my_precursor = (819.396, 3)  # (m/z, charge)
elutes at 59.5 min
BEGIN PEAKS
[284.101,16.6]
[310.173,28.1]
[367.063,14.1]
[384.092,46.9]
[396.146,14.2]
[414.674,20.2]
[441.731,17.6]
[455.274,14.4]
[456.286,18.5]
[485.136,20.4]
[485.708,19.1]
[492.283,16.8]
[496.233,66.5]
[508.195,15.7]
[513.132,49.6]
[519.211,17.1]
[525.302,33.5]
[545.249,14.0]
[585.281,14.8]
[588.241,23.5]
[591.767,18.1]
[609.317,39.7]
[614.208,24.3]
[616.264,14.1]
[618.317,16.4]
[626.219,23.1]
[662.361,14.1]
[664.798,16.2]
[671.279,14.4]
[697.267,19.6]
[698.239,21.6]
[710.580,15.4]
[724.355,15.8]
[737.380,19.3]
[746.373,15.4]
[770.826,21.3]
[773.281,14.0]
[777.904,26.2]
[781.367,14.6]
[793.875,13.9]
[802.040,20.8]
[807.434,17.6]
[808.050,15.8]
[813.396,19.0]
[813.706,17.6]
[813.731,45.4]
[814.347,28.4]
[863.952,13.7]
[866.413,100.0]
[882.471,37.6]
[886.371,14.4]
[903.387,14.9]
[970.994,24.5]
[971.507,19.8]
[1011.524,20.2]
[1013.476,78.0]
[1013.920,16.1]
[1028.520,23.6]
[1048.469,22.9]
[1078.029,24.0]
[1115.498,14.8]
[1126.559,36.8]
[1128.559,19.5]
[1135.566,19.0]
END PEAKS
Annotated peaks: none made
Proposed peptide: no confident match

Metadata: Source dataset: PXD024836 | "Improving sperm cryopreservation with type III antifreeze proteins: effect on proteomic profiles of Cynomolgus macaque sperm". Proteolysis was carried out with trypsin. The peptides were measured on timsTOF Pro.